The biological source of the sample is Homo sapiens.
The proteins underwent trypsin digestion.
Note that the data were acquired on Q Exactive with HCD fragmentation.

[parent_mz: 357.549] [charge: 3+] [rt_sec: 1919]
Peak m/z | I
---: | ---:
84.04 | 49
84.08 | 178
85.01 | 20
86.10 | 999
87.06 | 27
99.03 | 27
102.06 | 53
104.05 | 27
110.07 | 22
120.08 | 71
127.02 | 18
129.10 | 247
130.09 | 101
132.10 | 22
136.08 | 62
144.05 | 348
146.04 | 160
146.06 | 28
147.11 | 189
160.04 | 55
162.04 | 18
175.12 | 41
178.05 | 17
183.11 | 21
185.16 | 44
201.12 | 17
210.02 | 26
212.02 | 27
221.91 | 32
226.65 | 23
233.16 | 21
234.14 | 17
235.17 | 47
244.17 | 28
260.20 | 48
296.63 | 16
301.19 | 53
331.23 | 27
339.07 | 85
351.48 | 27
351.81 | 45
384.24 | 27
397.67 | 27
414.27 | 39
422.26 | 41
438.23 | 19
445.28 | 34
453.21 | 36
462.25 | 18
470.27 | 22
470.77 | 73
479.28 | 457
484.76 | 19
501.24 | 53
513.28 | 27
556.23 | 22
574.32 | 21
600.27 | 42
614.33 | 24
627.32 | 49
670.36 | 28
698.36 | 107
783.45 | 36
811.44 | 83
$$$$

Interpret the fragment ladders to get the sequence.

The 3+ precursor ion, m/z 357.549, has neutral mass 1069.625 Da.

Here is the y series, read from the C-terminus and starting from water plus a proton (19.018):
y1 147.11: +128.09 = K
y2 260.20: +113.09 = L/I
y3 331.23: +71.03 = A
y4 445.28: +114.05 = N
y5 574.32: +129.04 = E
Taking the last y ion from MH+ leaves 496.31 = a gap of unknown composition

b ions: N-terminus first, starting mass one proton (1.007):
b(n) 384.24: +383.23 = a gap of unknown composition
b(n) 811.44: +427.20 = a gap of unknown composition
From the last b ion up to MH+ less water: 241.18 = maybe K + L/I; order not shown

Joining the ladders at b 384.24 and y 574.32: 113.08 = L/I

Sequence with mass gaps: <gap 383.23>LENALK. Mass does not tell L from I, so L stands for either.

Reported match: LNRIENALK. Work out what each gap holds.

LNR weighs 383.228, for the gap of 383.23.
The whole peptide comes to 1069.624 Da, against 1069.625 measured.

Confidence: 0.99
Peak annotations: y1 +K (147.11); y2 +L (260.20); y3 +A (331.23); y4 +N (445.28); y5 +E (574.32); y7^2+ +RI (422.26); y8^2+ +N (479.28); b3 +LNR (384.24); b7 (811.44); y1-18 (129.10); y1-17 (130.09); y8-18^2+ (470.27); y8-17^2+ (470.77); a7 (783.45); NRIE internal (513.28); Imm-E-18 (84.04); Imm-K-17 (84.08); Imm-L/I (86.10); Imm-N (87.06); Imm-E (102.06)